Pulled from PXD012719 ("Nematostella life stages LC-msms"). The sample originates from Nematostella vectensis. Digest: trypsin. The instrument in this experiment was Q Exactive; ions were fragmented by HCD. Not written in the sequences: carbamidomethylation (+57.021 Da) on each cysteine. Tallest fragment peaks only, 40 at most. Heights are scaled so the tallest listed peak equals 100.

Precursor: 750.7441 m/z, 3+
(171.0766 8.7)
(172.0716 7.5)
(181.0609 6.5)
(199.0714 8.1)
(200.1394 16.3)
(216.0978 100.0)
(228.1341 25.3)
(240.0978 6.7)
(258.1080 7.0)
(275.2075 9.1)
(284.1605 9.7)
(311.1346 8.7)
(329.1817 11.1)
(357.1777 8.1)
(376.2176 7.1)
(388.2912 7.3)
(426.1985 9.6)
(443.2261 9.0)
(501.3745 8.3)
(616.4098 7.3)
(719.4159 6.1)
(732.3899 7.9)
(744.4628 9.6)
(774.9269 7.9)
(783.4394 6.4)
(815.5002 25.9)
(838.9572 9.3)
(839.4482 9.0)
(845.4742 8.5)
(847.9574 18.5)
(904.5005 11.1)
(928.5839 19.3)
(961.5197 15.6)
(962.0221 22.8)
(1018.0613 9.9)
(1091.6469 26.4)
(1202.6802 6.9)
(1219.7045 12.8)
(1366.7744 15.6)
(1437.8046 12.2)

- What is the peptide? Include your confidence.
  TNINIEQAFQYLAQDILKK
Probability: 0.99

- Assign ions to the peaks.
  275.2075: y2 | 388.2912: y3 | 501.3745: y4 | 616.4098: y5 | 744.4628: y6 | 815.5002: y7 | 928.5839: y8 | 1091.6469: y9 | 1219.7045: y10 | 1366.7744: y11 | 1437.8046: y12 | 719.4159: y12^2+ | 783.4394: y13^2+ | 847.9574: y14^2+ | 904.5005: y15^2+ | 961.5197: y16^2+ | 1018.0613: y17^2+ | 216.0978: b2 | 329.1817: b3 | 443.2261: b4 | 1202.6802: y10-NH3 | 774.9269: y13-NH3^2+ | 838.9572: y14-H2O^2+ | 839.4482: y14-NH3^2+ | 199.0714: b2-NH3 | 426.1985: b4-NH3 | 200.1394: int. NI-CO | 228.1341: int. NI | 240.0978: int. EQ-H2O | 258.1080: int. EQ | 357.1777: int. NIE | 962.0221: y16^2+ isotope

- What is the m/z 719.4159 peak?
  The peak at m/z 719.4159 belongs to y12^2+, i.e. the last 12 residues (AFQYLAQDILKK), charge 2+.